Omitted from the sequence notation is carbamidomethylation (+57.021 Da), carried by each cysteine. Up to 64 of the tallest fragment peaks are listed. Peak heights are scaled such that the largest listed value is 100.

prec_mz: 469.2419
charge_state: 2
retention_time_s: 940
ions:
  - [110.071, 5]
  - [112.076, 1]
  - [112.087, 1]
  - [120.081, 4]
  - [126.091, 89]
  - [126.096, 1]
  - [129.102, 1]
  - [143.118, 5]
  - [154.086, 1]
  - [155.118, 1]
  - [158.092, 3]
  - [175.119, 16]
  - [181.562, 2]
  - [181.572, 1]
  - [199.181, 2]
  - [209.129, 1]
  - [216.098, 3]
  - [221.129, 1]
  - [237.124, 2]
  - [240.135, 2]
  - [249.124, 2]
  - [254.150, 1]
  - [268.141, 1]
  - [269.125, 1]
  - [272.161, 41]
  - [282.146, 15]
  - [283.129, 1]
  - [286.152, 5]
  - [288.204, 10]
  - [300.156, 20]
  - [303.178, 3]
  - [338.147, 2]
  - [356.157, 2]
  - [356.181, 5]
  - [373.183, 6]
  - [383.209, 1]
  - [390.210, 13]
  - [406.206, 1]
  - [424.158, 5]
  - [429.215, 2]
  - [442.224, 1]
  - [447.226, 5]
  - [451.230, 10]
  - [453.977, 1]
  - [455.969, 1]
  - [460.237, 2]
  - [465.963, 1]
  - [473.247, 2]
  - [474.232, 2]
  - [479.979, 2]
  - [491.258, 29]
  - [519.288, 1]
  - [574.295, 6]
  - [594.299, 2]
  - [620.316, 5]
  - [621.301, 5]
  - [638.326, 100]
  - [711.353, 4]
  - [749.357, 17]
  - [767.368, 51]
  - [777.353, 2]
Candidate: K(ac)EFTSQR [0.75]; else (ac)-KEFTSQR [0.20]
Organism: Saccharomyces cerevisiae
Measured neutral mass: 936.469 Da
Peak identities, assuming the first: 175.119 y1, 303.178 y2, 390.210 y3, 491.258 y4, 638.326 y5, 767.368 y6, 300.156 b2, 447.226 b3, 158.092 y1-NH3, 286.152 y2-NH3, 373.183 y3-NH3, 473.247 y4-H2O, 474.232 y4-NH3, 620.316 y5-H2O, 621.301 y5-NH3, 749.357 y6-H2O, 282.146 b2-H2O, 283.129 b2-NH3, 429.215 b3-H2O, 143.118 a1, 272.161 a2, 460.237 precursor-H2O(2+), 216.098 internal-SQ, 221.129 internal-FT-CO, 249.124 internal-FT, 112.087 immonium R-NH3, 120.081 immonium F, 126.091 immonium K(ac)-NH3

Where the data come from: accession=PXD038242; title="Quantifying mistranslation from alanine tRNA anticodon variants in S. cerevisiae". This sample is of Saccharomyces cerevisiae origin. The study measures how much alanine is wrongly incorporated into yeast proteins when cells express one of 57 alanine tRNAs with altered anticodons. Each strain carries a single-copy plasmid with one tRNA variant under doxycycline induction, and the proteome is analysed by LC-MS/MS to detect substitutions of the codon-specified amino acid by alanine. Recorded for this sample: material: cells; medium: medium lacking leucine and uracil. Proteins were subjected to digestion with trypsin. Fragmentation by HCD; spectra measured on Orbitrap Eclipse.